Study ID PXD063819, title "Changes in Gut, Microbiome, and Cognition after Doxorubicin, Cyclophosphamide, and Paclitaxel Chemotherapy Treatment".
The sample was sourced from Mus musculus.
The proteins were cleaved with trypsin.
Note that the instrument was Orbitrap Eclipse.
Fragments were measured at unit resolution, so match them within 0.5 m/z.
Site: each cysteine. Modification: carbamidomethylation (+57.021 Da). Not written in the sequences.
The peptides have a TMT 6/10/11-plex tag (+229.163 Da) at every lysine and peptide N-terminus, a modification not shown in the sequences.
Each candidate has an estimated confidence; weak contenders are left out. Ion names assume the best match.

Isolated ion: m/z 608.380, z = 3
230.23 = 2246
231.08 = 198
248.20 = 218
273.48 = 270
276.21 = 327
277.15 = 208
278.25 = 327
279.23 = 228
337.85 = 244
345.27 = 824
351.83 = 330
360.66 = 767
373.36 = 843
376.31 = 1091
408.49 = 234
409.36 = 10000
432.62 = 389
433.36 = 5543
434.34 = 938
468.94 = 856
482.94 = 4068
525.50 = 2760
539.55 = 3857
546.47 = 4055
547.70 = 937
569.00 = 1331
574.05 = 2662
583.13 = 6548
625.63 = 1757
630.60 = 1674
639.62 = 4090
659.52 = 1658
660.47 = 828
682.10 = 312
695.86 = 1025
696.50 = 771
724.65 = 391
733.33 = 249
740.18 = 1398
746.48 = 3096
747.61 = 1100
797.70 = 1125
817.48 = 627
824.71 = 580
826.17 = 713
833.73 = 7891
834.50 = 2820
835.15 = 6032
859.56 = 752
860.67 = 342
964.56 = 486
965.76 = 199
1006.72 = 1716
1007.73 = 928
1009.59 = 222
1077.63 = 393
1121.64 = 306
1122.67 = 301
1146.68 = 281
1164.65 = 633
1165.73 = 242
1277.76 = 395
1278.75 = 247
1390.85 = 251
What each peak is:
376.31	y1 +K
433.36	y2 +G
546.47	y3 +I
659.52	y4 +L
746.48	y5 +S
859.56	y6 +L
1006.72	y7 +F
1121.64	y8 +D
740.18	y9++ +K
345.27	b1 +D
351.83	b2++ +K
817.48	b3 +D
409.36	b3++
964.56	b4 +F
482.94	b4++
1077.63	b5 +L
539.55	b5++
1164.65	b6 +S
583.13	b6++
1277.76	b7 +L
639.62	b7++
1390.85	b8 +I
695.86	b8++
724.65	b9++ +G
1146.68	b6-H2O
574.05	b6-H2O++
630.60	b7-H2O++
434.34	y2 13C
660.47	y4 13C
747.61	y5 13C
860.67	y6 13C
965.76	b4 13C
1007.73	y7 13C
1165.73	b6 13C
1278.75	b7 13C
Rank 1: DKDFLSLIGK 0.99
Mods: only the fixed ones
Formula: C76[13C]12H146N15[15N]3O22
Intensity explained: 64%
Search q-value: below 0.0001
Neutral mass: 1822.118 Da